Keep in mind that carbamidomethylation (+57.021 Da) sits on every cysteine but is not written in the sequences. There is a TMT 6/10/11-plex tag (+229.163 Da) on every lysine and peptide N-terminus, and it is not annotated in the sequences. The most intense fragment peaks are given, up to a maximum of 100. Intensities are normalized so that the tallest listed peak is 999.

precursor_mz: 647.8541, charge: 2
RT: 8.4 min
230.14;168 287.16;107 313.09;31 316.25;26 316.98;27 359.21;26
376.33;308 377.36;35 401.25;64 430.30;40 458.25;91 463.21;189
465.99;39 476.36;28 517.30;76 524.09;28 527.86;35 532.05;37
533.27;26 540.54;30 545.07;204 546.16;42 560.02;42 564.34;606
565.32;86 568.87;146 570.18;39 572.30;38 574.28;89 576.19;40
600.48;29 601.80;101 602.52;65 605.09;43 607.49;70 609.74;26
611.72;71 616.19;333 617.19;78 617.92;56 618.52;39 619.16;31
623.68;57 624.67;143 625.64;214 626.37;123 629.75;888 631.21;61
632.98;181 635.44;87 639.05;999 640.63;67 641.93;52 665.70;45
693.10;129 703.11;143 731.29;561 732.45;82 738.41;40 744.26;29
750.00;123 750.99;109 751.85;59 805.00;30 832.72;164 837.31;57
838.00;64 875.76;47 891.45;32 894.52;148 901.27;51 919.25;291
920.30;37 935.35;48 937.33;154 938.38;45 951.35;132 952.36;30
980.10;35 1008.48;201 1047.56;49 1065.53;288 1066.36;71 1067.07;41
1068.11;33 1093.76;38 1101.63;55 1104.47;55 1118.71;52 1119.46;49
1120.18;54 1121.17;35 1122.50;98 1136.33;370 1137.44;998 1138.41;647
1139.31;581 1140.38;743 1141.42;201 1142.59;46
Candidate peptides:
- GGGGSGETSK 0.99
Chemical formula: C47[13C]8H93N13[15N]2O20
Calculated mass: 1293.6930 Da
Matched intensity: 32%
Bonds covered: 8 of 9
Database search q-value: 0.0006
Precursor neutral mass: 1293.694 Da
Order not fixed by the main ion series: G6-E7
Matched peaks:
b1	287.16
a2	316.25
y1-NH3	359.21
y1	376.33
y1 iso1	377.36
b3	401.25
a4	430.30
b4	458.25
y2	463.21
b5	545.07
b5 iso1	546.16
y3	564.34
y3 iso1	565.32
a6	574.28
parent-H2O(2+)	639.05
b7	731.29
b7 iso1	732.45
y7	894.52
b9	919.25
b9 iso1	920.30
y8	951.35
y8 iso1	952.36
y9	1008.48

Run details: Species in the dataset: Homo sapiens and Mus musculus. Recorded for this sample: material: hippocampus; tmt channels: Ubqln2 knockout and wild type littermates mixed; method: TMT10-plex SPS-MS3, Orbitrap Fusion; fraction: 11. Digestion enzyme: trypsin. Peptides were fragmented with CID. The fragment scans are low resolution (about ±0.5 m/z).